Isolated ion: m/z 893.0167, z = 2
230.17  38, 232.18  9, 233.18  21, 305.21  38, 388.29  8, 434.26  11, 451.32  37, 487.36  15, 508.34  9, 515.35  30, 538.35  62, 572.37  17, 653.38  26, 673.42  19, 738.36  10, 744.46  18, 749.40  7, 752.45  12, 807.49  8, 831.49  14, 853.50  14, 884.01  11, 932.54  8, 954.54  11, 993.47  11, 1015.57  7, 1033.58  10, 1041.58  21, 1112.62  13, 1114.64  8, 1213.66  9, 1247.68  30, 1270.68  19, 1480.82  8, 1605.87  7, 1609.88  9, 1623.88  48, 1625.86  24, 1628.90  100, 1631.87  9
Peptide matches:
- (+304.21)-PLGTASTTVDSK(+304.21): 99%
Calculated monoisotopic mass: 1784.0177 Da | Precursor error: +0.7 ppm | Explained intensity: 57% | Cleavages seen: 10 of 11 | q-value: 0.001 | Protein: Microtubule-associated protein (MAP4, A0A9F5IVT9) | Species: Python bivittatus | Precursor neutral mass: 1784.019 Da | Order not shown by the fragments: P1-L2
Peak labels:
y1	451.32
y2	538.35
y3	653.38
y4	752.45
y5	853.50
y6	954.54
y7	1041.58
y8	1112.62
y9	1213.66
y10	1270.68
b2	515.35
b3	572.37
b4	673.42
b5	744.46
b6	831.49
b7	932.54
b8	1033.58
b10	1247.68
b8-H2O	1015.57
b9-H2O	1114.64
a2	487.36
prec-H2O++	884.01
whole tag	305.21

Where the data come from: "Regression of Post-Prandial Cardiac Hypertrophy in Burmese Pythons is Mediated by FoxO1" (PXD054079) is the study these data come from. organism=Python bivittatus. Conditions of this sample: material: heart ventricle tissue; mixed: pooled feeding timepoints (TMT multiplex). Protease used: trypsin. Tandem mass spectra were obtained on Q Exactive HF-X. The software merged each recognised isotope cluster into one peak at charge 1.